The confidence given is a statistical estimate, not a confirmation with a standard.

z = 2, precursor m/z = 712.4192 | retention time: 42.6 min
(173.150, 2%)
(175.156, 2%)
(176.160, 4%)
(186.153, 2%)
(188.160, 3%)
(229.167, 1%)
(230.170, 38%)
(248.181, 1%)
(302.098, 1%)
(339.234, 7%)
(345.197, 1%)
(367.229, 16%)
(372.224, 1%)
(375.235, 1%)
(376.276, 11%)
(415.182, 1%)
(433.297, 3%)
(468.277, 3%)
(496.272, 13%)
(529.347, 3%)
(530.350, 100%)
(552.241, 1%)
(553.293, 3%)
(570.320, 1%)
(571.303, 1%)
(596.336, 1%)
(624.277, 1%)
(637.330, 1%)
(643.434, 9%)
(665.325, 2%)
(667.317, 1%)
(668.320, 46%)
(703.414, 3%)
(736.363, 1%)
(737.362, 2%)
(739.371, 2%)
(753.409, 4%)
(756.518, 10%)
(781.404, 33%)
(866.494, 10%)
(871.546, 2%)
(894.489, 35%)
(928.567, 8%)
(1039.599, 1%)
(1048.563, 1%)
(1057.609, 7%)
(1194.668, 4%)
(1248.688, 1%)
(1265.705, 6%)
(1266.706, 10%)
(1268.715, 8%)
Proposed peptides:
* [TMT6plex]-HEGDLIPGK[TMT6plex] (almost certain, 99%)
Modifications: a TMT 6/10/11-plex tag on the N-terminus and a TMT 6/10/11-plex tag on K9; Elemental formula: C58[13C]8H108N14[15N]2O18; Theoretical neutral mass: 1422.8237 Da; Intensity explained: 85%; Bonds covered: 8 of 8
Peak assignments: 376.276 y1+; 433.297 y2+; 530.350 y3+; 643.434 y4+; 756.518 y5+; 871.546 y6+; 928.567 y7+; 1057.609 y8+; 367.229 b1+; 496.272 b2+; 553.293 b3+; 668.320 b4+; 781.404 b5+; 894.489 b6+; 1048.563 b8+; 1039.599 y8-H2O+; 339.234 a1+; 468.277 a2+; 753.409 a5+; 866.494 a6+; 703.414 precursor-H2O++; 302.098 internal-EGD; 415.182 internal-EGDL; 230.170 cleaved tag

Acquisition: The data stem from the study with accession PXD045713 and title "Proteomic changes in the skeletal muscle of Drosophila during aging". Derived from Drosophila melanogaster. Experimental condition: run type: fraction series; strain: w1118; material: thorax (skeletal muscle), male; mixed conditions: age 1 week and 8 weeks; fraction: 12. The digestion used trypsin. The mass spectrometer used was Orbitrap Fusion, with HCD as the fragmentation method.